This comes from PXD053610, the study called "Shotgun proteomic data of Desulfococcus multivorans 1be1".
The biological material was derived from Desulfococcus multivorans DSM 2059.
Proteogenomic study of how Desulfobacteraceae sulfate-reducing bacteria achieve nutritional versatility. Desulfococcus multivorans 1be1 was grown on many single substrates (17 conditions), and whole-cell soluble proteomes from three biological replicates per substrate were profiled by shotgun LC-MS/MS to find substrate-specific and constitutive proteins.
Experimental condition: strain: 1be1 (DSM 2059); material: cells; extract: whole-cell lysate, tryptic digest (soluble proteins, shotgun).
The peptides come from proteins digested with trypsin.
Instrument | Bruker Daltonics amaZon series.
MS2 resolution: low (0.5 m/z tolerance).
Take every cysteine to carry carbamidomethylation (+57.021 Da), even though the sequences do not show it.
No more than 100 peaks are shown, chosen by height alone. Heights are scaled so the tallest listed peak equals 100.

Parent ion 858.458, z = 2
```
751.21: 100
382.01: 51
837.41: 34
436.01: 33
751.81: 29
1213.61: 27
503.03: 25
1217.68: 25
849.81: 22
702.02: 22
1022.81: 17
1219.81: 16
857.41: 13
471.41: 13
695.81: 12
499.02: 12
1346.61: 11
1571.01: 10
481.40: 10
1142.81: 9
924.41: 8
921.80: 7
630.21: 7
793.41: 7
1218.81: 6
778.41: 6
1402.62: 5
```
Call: TIVGGAPVTQAFADQIK
Est. probability: 90%
Could also be: nothing close
Mods: none | Formula: C77H126N20O24 | Bond coverage: 6 of 16 | Taxon: Desulfococcus multivorans | Neutral mass: 1714.901 Da | Order taken from the database: T1-I2, G4-A6, P7-Q10, A11-F12, D14-K17
Labelled peaks: 503.03 y4, 1217.68 y11, 1402.62 y14, 702.02 y14++, 751.21 y15++, 499.02 b6, 924.41 b10, 1142.81 b12, 1213.61 b13, 481.40 b6-H2O, 778.41 b9-H2O, 471.41 a6, 1218.81 y11 M+1